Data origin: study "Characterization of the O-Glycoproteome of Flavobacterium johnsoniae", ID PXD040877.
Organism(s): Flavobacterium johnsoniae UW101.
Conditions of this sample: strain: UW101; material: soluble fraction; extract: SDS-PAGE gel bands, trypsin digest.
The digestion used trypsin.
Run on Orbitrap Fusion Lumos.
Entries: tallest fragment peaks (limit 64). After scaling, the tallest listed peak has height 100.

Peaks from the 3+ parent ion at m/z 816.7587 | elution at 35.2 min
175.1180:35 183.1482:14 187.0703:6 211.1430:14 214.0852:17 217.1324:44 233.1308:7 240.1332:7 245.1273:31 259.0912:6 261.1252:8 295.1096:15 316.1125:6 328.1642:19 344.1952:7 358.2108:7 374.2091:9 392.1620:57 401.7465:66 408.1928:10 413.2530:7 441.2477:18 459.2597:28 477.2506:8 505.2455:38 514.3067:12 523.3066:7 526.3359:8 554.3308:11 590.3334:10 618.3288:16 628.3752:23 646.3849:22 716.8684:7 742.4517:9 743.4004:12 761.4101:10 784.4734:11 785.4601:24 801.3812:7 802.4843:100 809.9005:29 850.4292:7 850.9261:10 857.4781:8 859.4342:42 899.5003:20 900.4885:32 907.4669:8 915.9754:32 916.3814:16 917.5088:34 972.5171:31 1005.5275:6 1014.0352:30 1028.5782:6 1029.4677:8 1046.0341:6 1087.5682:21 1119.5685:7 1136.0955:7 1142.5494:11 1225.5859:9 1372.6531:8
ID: IPFM[Oxidation]LIVGEEEEKN[Deamidated]GTISIRR (0.99)
Modifications: oxidation on M4 and deamidation on N14 | Chemical formula: C107H178N28O35S | Theoretical neutral mass: 2447.2730 Da | Matched intensity: 82% | Backbone bonds with an ion: 11 of 20 | Protein match: Threonine--tRNA ligase (thrS, A5FP01) | Residues: 595-615 | Protein's organism: Flavobacterium johnsoniae
Annotated peaks: y1 at 175.1180, y7 at 802.4843, y7 2+ at 401.7465, y8 at 917.5088, y8 2+ at 459.2597, y9 2+ at 523.3066, y12 2+ at 716.8684, y14 2+ at 809.9005, y15 2+ at 859.4342, y16 2+ at 915.9754, y17 2+ at 972.5171, y18 2+ at 1046.0341, y19 2+ at 1119.5685, b2 at 211.1430, b3 at 358.2108, b4 at 505.2455, b5 at 618.3288, y4-NH3 at 514.3067, y7-H2O at 784.4734, y7-NH3 at 785.4601, y8-H2O at 899.5003, y8-NH3 at 900.4885, y9-NH3 at 1028.5782, y14-NH3 2+ at 801.3812, y15-H2O 2+ at 850.4292, y15-NH3 2+ at 850.9261, y16-NH3 2+ at 907.4669, y18-CH4SO 2+ at 1014.0352, y19-CH4SO 2+ at 1087.5682, b4-CH4SO at 441.2477, b5-CH4SO at 554.3308, a2 at 183.1482, a4 at 477.2506, a5 at 590.3334, internal GE at 187.0703, internal PF-CO at 217.1324, internal M[Oxidation]L-CO at 233.1308, internal PF at 245.1273, internal EE at 259.0912, internal M[Oxidation]L at 261.1252, internal FM[Oxidation] at 295.1096, internal GEE at 316.1125, internal M[Oxidation]LI at 374.2091, internal PFM[Oxidation] at 392.1620, internal FM[Oxidation]L at 408.1928